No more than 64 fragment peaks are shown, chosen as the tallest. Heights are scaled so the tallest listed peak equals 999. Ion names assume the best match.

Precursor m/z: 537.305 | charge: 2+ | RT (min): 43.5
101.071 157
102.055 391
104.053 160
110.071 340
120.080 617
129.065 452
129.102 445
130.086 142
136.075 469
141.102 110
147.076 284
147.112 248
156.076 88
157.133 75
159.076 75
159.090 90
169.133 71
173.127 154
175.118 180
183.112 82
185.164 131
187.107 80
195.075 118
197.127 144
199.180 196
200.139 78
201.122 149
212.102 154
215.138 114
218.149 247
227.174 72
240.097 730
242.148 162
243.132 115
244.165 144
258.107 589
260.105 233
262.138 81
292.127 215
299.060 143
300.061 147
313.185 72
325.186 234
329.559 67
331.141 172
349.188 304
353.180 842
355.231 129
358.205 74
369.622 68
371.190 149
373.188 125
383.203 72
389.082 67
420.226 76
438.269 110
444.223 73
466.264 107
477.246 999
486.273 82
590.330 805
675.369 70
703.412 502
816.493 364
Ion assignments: [(147.112, "y1"), (218.149, "y2"), (349.188, "y3"), (420.226, "y4"), (477.246, "y5"), (590.330, "y6"), (703.412, "y7"), (816.493, "y8"), (258.107, "b2"), (371.190, "b3"), (129.102, "y1-H2O"), (130.086, "y1-NH3"), (200.139, "y2-H2O"), (201.122, "y2-NH3"), (240.097, "b2-H2O"), (353.180, "b3-H2O"), (466.264, "b4-H2O"), (102.055, "a1"), (129.065, "int GA"), (199.180, "int LL-CO"), (227.174, "int LL"), (242.148, "int QL"), (260.105, "int GAM"), (331.141, "int GAMA"), (355.231, "int QLL"), (373.188, "int IGAM"), (101.071, "imm(Q)"), (104.053, "imm(M)")]
Peptide: EQLLIGAMAK
Probability correct: 99%
Mods: none
Calculated mass: 1072.5951 Da
Explained intensity: 63%
Bond coverage: 8 of 9
Protein: T-complex protein 1 subunit eta (LOC116302200, A0A6P8IK41)
Location: 430-439

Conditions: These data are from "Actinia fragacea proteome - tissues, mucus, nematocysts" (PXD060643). Material from Actinia fragacea was analysed. Recorded for this sample: extract: SDT buffer protein extract, trypsin digest. The peptides result from digestion with trypsin. Mass spectrometer: Q Exactive HF.